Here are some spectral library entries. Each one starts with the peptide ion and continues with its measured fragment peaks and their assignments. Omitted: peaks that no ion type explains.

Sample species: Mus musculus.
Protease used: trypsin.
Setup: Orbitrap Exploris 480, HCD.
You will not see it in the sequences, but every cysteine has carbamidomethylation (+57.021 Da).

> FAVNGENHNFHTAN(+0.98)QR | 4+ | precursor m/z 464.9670
171.113=19 internal AV
175.119=15 y1
191.118=100 a2
214.120=12 internal VN
219.113=67 b2
303.178=86 y2
418.206=12 y3
475.882=20 y12 3+
489.244=15 b5
513.896=69 y13 3+
546.918=82 y14 3+
570.598=47 y15 3+
590.292=26 y5
620.284=15 y10 2+
704.809=13 y12-NH3 2+
713.315=42 y12 2+
761.333=16 y13-H2O 2+
761.828=24 y13-NH3 2+
770.340=77 y13 2+
Probability: 0.98